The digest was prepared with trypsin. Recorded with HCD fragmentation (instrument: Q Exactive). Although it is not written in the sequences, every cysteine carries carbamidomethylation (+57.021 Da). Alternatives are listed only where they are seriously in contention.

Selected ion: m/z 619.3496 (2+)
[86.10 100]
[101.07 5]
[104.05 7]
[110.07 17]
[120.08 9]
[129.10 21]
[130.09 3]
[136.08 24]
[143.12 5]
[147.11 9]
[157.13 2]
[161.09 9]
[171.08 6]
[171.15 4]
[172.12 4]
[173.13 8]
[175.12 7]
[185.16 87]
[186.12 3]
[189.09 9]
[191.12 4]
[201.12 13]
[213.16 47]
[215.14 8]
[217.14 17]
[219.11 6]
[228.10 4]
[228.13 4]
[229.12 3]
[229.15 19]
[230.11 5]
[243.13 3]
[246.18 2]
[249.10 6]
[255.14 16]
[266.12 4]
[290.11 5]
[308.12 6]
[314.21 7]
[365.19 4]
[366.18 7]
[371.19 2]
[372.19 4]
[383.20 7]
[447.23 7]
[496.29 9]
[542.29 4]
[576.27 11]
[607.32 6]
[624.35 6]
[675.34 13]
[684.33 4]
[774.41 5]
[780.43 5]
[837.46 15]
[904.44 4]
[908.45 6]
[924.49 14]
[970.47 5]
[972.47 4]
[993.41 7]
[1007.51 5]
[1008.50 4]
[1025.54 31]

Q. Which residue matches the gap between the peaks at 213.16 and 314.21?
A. The difference is 101.05, which corresponds to threonine (T), residue mass 101.05.

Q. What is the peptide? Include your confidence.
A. IVTSGGVQIQHV
Confidence in the match: 99%

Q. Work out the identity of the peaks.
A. 86.10 -> imm L/I, 101.07 -> imm Q, 110.07 -> imm H, 161.09 -> int. TS-28, 171.08 -> int. TS-18, 173.13 -> int. VT-28, 185.16 -> a2, 189.09 -> int. TS, 201.12 -> int. VT, 213.16 -> b2, 228.13 -> int. VQ, 255.14 -> y2, 266.12 -> int. QH, 314.21 -> b3, 365.19 -> y3-18, 366.18 -> y3-17, 496.29 -> y4, 607.32 -> y5-17, 624.35 -> y5, 780.43 -> y7, 837.46 -> y8, 924.49 -> y9, 1008.50 -> y10-17, 1025.54 -> y10